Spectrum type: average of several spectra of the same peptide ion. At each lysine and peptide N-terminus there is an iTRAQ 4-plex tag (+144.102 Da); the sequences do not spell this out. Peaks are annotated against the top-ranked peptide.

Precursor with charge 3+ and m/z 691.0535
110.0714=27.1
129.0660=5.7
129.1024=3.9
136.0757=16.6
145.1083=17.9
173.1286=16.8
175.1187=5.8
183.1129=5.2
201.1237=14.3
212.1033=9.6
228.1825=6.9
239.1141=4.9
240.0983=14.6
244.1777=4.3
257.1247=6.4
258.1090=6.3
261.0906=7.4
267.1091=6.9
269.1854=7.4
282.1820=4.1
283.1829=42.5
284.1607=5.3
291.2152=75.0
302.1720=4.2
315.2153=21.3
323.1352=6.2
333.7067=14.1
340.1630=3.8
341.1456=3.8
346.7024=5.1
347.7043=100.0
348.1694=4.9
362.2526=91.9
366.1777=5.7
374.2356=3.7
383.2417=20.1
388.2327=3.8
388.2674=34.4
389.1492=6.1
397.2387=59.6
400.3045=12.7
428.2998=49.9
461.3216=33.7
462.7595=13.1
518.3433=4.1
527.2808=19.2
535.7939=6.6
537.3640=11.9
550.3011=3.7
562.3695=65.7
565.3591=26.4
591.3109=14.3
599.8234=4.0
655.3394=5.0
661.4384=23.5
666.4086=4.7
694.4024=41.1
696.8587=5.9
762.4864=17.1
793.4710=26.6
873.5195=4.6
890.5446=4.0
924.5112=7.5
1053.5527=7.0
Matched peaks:
mz,ion
291.2152,y1
362.2526,y2
461.3216,y3
562.3695,y4
661.4384,y5
762.4864,y6
890.5446,y7
244.1777,b1
315.2153,b2
428.2998,b3
565.3591,b4
283.1829,b4²⁺
694.4024,b5
347.7043,b5²⁺
793.4710,b6
397.2387,b6²⁺
924.5112,b7
462.7595,b7²⁺
1053.5527,b8
527.2808,b8²⁺
591.3109,b9²⁺
655.3394,b10²⁺
873.5195,y7-NH3
388.2327,b6-H2O²⁺
696.8587,b11-H2O²⁺
400.3045,a3
537.3640,a4
666.4086,a5
173.1286,internal TV-CO
183.1129,internal TV-H2O
201.1237,internal TV
239.1141,internal HE-CO
240.0983,internal EQ-H2O
257.1247,internal QQ
258.1090,internal EQ
261.0906,internal ME
267.1091,internal HE
284.1607,internal TVT-H2O
302.1720,internal TVT
348.1694,internal HEV-H2O
366.1777,internal HEV
389.1492,internal MEQ
110.0714,immonium H
145.1083,tag ion
Interpretation: VAIHEVMEQQTVTVAK, 99%
Modifications: only the fixed ones; Calculated mass: 2070.1387 Da; Cleavages seen: 15 of 15

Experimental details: Organism: Plasmodium falciparum. Tandem mass spectra were obtained by HCD.